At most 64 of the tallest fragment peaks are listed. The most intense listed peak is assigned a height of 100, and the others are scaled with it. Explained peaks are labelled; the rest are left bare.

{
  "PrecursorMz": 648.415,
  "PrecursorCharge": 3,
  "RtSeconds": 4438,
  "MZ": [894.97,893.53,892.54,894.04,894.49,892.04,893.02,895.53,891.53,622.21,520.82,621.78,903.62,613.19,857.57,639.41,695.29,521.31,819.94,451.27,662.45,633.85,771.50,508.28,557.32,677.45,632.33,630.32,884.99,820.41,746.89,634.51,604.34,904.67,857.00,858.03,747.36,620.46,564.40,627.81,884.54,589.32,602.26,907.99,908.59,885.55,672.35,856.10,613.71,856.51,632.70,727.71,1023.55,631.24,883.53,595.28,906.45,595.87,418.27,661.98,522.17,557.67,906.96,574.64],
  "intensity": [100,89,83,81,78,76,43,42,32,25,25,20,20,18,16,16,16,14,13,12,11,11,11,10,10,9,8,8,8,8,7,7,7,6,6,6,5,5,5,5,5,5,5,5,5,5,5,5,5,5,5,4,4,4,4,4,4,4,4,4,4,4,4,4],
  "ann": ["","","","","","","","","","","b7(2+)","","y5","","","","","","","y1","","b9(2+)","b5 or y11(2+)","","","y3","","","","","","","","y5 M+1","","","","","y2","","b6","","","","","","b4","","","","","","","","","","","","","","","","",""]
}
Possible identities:
* (tmtpro)-PGNVVLRPELLK(tmtpro) - 85%
Mods: a TMTpro tag on the N-terminus and a TMTpro tag on K12; Chemical formula: C77[13C]14H157N19[15N]4O22; Calculated monoisotopic mass: 1942.2225 Da; Share of listed intensity explained: 10%; Backbone bonds with an ion: 6 of 11; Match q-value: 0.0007; Precursor neutral mass: 1942.223 Da; Order not fixed by the main ion series: P1-V4, V5-L6, P8-E9

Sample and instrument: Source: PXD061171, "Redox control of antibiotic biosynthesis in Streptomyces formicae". The sample comes from Streptomyces formicae. Sample details: material: whole-cell biomass; medium: SFM agar; time: 5 days growth. Enzyme used for proteolysis: trypsin. Acquisition: CID on Orbitrap Eclipse. Fragment m/z values are accurate only to about 0.5.